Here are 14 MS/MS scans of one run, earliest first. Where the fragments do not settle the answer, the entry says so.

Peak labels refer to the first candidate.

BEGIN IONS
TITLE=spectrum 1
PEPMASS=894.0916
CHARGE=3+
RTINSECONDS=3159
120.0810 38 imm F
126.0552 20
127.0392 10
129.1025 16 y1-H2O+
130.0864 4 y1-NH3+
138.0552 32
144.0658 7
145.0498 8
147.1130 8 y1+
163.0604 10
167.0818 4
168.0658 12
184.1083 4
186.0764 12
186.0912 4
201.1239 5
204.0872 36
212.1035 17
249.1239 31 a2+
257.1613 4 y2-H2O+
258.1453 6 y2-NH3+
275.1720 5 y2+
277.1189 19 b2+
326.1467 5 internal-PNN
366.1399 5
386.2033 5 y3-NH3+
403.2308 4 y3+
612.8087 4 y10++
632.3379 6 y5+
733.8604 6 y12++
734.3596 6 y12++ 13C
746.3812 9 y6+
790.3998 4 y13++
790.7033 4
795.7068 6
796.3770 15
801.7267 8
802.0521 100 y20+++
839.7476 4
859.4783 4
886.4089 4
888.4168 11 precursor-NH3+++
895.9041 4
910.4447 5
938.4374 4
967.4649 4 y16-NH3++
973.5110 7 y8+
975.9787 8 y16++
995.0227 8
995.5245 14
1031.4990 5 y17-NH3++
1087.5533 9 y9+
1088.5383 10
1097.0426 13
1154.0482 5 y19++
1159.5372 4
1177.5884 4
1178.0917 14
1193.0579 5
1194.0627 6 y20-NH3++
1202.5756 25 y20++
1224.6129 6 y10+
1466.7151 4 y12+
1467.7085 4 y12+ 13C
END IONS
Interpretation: FEPNNQN(deam)QQINQHNNLNTQQQK (low, 50%); else FEPNNQNQQ(deam)INQHNNLNTQQQK (very low, 20%); else FEPNNQNQ(deam)QINQHNNLNTQQQK (very low, 15%); else FEPNN(deam)QNQQINQHNNLNTQQQK (very low, 5%)
Observed mass: 2679.253 Da

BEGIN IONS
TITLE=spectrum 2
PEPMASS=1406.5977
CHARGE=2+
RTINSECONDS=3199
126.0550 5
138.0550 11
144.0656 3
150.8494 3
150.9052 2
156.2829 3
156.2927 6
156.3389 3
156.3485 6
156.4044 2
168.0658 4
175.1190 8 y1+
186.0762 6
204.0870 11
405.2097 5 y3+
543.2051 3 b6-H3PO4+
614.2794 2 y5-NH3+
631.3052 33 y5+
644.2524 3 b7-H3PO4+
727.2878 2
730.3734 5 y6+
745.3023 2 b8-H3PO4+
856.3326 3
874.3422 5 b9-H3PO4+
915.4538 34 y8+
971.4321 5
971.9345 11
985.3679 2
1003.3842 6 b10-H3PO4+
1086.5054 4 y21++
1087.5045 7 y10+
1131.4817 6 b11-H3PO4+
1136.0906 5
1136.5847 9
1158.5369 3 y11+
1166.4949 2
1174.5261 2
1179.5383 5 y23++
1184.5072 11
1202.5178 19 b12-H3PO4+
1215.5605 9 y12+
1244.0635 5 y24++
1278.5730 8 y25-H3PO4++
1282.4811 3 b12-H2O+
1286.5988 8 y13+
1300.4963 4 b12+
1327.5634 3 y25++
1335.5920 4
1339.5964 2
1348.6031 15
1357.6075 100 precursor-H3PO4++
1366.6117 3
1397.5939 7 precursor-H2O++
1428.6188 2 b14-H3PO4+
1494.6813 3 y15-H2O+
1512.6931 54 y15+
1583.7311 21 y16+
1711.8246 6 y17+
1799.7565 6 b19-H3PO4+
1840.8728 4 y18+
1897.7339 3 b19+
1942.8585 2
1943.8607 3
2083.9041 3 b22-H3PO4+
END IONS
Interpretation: TGS(ph)EGETTEEKAPEAGAGDGQVPETER (high, 95%)
Observed mass: 2811.181 Da
Residues the ladder does not order: T1-G2, G5-E6, T7-E9, P13-E14, G18-D19, G20-Q21, P23-E24, T25-E26

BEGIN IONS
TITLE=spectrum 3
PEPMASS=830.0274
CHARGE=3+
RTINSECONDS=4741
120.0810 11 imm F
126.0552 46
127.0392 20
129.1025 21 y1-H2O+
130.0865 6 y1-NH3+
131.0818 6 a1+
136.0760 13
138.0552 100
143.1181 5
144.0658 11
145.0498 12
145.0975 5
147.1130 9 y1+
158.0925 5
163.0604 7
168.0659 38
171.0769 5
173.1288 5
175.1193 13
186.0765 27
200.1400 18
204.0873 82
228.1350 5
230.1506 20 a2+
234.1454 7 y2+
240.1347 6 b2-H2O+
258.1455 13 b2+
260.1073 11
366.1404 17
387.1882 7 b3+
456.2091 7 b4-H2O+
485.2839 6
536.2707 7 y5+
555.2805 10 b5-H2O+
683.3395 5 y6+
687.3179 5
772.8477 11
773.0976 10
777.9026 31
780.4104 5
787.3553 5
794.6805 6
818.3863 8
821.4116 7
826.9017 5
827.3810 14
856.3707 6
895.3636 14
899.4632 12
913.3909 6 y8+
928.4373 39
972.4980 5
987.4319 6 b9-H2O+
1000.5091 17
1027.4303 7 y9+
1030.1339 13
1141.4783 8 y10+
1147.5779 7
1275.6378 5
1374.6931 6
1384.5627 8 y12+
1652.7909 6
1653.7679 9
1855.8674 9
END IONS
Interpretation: (cam)-TVESVTDESVDQNNDDFSNTSK (very low, 35%)
Observed mass: 2487.060 Da

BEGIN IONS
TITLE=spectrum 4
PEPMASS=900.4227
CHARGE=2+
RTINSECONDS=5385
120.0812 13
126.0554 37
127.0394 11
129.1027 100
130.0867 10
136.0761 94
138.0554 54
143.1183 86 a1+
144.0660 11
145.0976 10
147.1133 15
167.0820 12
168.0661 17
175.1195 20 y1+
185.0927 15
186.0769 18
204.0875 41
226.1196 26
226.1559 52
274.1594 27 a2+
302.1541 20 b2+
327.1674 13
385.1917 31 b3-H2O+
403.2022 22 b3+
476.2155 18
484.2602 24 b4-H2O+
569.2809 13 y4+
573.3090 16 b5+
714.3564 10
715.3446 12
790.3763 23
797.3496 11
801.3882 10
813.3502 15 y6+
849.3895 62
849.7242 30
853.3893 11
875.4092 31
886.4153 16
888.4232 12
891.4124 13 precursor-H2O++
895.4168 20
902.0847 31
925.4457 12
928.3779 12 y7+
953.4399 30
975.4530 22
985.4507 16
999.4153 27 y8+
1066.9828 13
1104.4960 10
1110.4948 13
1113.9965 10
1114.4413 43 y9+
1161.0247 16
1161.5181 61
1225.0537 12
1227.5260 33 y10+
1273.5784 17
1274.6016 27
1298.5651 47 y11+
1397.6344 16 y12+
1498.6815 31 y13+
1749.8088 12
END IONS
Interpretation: (cam)-IMTVAIDADEDEHQR (low, 50%); else IM(cam)TVAIDADEDEHQR (very low, 20%)
Observed mass: 1798.831 Da

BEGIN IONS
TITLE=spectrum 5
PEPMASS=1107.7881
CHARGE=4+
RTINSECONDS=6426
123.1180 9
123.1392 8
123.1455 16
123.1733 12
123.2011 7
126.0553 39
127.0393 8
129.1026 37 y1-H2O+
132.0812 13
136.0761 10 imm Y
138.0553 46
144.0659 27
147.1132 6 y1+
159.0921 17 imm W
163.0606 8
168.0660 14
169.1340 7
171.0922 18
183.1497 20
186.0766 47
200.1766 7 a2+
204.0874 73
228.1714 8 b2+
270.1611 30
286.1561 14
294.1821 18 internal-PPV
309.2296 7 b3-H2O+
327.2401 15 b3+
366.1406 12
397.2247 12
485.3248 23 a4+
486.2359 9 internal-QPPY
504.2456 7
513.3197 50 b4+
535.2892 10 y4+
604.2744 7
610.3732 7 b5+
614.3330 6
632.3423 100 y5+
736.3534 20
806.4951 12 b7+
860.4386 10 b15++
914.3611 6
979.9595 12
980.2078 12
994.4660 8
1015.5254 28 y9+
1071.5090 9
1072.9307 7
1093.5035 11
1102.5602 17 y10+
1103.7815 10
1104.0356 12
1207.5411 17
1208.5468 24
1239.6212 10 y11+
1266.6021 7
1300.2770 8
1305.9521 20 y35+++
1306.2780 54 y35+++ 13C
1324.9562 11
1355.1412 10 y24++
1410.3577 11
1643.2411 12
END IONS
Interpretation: KVVWPPVPETN(deam)GYHNPQQQSPVYDNNAQHSPSAQPPYQK (low, 60%); else KVVWPPVPETNGYHN(deam)PQQQSPVYDNNAQHSPSAQPPYQK (very low, 10%)
Observed mass: 4427.123 Da

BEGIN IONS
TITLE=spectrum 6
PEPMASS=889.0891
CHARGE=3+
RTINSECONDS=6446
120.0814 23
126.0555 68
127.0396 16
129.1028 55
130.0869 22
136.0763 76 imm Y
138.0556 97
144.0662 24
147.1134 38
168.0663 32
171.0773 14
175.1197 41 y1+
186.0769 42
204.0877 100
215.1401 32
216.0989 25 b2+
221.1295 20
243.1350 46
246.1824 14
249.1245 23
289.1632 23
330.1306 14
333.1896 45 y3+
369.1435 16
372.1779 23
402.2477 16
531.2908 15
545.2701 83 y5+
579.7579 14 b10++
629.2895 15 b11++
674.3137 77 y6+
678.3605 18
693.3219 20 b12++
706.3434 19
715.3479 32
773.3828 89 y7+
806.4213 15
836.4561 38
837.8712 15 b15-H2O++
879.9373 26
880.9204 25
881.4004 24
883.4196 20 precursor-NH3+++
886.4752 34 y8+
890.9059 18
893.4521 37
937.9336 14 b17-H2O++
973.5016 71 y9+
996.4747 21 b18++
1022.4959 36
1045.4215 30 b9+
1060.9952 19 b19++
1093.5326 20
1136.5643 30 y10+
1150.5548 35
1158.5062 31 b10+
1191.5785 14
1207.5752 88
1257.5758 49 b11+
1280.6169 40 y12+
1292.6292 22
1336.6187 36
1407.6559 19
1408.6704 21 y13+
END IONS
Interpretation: SQQEERN(deam)GDLVQGSYSLVEPDGTR (high, 95%)
Observed mass: 2664.245 Da
Residues the ladder does not order: S1-Q2, Q3-D9, G13-S14, P20-D21, G22-T23

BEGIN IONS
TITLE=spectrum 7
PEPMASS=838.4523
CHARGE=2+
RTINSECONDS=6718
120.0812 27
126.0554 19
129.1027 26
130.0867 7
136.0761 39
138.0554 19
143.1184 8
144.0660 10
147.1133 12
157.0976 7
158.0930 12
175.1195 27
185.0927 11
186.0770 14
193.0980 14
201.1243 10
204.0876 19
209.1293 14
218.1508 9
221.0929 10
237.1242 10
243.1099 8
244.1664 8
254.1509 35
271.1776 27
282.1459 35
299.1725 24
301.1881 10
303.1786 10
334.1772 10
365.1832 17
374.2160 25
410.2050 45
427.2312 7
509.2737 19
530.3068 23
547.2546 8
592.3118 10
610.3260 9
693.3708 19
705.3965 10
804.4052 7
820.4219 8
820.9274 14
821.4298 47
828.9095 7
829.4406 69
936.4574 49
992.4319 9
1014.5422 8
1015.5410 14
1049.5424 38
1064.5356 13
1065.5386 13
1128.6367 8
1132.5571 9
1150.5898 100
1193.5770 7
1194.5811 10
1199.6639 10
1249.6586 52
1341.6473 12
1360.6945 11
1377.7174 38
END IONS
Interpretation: unidentified
Observed mass: 1674.890 Da

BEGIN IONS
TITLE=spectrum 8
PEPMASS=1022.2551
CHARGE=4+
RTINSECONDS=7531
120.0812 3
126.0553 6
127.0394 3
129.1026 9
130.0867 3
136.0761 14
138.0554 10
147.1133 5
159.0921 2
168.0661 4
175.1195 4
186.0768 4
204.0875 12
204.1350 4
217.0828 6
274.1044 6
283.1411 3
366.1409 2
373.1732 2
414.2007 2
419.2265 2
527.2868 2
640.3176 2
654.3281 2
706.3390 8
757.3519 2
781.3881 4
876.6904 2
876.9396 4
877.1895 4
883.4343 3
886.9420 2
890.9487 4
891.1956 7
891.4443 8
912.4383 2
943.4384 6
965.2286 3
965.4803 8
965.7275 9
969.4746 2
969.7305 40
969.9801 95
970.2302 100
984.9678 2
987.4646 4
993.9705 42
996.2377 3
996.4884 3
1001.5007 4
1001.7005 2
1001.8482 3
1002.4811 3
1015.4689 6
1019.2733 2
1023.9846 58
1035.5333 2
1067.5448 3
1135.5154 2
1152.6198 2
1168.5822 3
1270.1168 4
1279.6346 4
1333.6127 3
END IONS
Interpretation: not identified
Observed mass: 4084.991 Da

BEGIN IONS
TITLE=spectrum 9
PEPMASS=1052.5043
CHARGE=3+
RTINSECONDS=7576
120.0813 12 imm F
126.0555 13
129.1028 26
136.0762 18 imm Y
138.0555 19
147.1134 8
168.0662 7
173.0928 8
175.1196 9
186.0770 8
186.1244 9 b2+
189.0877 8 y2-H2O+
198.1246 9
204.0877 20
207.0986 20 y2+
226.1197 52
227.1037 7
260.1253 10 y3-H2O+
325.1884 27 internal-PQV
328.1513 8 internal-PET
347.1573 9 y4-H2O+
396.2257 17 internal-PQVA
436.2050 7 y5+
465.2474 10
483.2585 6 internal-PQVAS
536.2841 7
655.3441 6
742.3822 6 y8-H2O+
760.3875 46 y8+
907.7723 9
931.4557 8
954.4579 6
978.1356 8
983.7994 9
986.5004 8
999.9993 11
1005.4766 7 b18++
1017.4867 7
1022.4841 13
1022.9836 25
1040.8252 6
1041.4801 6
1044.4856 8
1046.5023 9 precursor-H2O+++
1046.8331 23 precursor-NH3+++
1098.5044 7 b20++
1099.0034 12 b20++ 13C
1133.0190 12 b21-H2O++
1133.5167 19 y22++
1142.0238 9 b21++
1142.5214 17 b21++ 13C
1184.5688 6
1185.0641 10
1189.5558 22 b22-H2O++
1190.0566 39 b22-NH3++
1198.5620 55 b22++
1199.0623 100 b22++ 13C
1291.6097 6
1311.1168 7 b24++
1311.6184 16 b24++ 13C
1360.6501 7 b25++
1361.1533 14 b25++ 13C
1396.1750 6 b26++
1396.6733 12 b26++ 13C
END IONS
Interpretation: GKPETITYFADETGYHAQGESIPQVASATS (high, 90%)
Observed mass: 3154.491 Da
Residues the ladder does not order: G1-K2, P3-Y8, F9-Q18, G19-E20, P23-Q24, S27-A28, T29-S30

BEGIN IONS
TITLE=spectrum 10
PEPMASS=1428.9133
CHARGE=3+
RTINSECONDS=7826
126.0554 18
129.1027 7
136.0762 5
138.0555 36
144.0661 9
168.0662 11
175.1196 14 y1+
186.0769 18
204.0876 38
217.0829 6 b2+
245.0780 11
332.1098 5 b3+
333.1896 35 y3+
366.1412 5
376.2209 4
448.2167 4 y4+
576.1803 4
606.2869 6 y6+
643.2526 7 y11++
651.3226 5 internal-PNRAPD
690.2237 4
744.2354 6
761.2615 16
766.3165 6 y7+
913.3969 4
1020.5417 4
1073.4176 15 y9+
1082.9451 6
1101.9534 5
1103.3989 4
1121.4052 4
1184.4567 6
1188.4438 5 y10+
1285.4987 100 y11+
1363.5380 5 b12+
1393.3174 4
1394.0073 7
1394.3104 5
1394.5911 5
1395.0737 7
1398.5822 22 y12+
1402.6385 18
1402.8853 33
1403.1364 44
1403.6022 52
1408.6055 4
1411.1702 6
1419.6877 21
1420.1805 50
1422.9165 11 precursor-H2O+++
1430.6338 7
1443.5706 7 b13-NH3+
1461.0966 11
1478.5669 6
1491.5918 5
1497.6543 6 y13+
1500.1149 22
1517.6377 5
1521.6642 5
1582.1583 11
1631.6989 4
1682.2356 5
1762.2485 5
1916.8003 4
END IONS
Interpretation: ESDENAC(cam)TVELDPNRAPDC(cam)DPNQC(cam)VLPDC(cam)FC(cam)SADGTR (high, 90%)
Observed mass: 4283.718 Da
Residues the ladder does not order: E1-S2, E4-D12, P13-C24, C29-F30, S32-A33, G35-T36

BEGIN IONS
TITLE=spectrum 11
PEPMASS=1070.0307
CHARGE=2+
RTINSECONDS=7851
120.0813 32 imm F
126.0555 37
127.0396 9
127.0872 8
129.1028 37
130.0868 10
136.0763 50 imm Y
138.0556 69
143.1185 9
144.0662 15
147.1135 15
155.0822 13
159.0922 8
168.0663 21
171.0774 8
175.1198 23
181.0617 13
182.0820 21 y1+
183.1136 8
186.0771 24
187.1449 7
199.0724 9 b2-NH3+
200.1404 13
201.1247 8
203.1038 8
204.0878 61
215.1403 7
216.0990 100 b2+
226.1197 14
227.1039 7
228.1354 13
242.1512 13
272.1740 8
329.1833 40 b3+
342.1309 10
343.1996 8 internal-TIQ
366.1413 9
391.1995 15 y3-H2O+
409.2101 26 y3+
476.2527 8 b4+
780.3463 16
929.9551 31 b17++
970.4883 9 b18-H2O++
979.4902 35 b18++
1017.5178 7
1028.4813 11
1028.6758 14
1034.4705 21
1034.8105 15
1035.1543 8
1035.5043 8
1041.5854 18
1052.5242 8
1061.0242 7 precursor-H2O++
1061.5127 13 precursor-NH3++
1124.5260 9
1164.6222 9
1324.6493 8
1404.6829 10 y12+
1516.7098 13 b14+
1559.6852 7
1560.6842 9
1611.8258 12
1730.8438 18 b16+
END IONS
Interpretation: SQIFSTASDNQHTVTIQVY (high, 90%)
Observed mass: 2138.047 Da
Residues the ladder does not order: S1-Q2, S5-A7, S8-V14, T15-I16

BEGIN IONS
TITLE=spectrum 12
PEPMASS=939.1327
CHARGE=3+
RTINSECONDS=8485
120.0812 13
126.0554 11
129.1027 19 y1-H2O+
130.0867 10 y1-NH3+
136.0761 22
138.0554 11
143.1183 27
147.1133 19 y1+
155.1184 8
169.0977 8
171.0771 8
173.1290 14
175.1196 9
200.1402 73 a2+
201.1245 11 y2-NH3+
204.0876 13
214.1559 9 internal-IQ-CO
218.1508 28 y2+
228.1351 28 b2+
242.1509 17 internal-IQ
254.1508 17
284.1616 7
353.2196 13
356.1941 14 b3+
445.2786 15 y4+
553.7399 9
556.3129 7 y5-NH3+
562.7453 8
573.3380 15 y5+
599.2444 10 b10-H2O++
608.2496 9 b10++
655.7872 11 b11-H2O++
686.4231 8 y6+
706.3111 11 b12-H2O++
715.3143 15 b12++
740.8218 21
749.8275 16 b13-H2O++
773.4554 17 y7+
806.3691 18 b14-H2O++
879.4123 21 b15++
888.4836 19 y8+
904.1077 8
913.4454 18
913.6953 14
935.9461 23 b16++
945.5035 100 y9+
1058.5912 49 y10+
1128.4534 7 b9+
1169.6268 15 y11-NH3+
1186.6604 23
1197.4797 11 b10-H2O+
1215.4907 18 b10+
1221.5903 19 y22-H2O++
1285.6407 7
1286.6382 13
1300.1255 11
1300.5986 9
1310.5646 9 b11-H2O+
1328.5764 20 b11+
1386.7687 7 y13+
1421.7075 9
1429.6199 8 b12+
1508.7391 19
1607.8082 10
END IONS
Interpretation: (cam)-GIQSVEHC(cam)C(cam)SITSLQLGDSIQNIAK (low, 60%)
Observed mass: 2814.376 Da

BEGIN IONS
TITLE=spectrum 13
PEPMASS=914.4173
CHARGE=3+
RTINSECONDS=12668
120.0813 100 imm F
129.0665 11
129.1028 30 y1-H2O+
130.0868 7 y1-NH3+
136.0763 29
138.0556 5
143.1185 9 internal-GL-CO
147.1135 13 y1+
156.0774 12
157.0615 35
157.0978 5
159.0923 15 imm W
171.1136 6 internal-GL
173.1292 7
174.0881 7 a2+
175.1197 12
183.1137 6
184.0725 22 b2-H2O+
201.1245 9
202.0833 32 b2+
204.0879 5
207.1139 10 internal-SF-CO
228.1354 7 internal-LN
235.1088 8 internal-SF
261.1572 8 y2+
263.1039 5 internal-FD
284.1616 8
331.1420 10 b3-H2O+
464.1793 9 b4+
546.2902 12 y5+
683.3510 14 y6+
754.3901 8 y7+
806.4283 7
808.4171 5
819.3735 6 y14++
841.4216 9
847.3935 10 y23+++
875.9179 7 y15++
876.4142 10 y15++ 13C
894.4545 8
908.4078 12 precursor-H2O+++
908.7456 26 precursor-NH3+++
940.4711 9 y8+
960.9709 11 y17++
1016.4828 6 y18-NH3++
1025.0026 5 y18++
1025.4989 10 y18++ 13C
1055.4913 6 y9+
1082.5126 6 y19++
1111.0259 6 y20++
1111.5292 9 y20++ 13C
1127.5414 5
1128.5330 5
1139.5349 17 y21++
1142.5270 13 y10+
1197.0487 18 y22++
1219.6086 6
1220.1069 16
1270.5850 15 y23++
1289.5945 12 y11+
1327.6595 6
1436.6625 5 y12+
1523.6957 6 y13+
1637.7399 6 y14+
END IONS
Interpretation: (cam)-GSFDGGDQGLLNSFFSDWAHGDINK (moderate, 70%)
Observed mass: 2740.230 Da

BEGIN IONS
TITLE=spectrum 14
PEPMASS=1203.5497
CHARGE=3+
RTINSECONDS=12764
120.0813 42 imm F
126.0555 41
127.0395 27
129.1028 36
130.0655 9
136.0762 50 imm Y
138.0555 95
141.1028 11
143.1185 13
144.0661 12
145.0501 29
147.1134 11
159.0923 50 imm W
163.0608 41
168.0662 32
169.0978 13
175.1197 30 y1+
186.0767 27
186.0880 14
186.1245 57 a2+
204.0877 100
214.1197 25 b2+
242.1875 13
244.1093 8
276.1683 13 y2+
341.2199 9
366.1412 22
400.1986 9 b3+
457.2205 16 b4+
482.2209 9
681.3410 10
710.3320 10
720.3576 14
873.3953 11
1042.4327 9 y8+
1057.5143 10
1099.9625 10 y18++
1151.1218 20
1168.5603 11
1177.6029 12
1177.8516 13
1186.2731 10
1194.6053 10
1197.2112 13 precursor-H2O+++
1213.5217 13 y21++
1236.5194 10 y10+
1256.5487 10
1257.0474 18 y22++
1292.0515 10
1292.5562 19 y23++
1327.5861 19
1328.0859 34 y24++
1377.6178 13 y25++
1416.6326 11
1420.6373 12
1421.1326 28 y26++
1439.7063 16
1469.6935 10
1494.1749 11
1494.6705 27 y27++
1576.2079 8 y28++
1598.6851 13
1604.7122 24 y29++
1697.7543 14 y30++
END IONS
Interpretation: NVWGYFSVAASGGLHEFADSQ(deam)FGHC(cam)FSWGETR isolated at M+1 (high, 90%)
Observed mass: 3607.627 Da (M+1 peak)
Residues the ladder does not order: N1-V2, G12-L14, H15-F22, G23-H24, C25-E30

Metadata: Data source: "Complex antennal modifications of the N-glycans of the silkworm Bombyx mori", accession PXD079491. Species sampled: Bombyx mori. The study characterises the N-glycome and N-glycoproteome of the silkworm Bombyx mori larvae and pupae, including virus-susceptible and virus-resistant strains, and finds glucuronylated and phosphorylcholine-modified glycans. The deposited run is a HILIC-enriched tryptic glycopeptide sample used to identify which proteins carry these glycans. Recorded for this sample: extract: HILIC glycopeptide enrichment, trypsin in-solution digest. Peptides were generated by digestion with trypsin. Instrument: Q Exactive HF, HCD.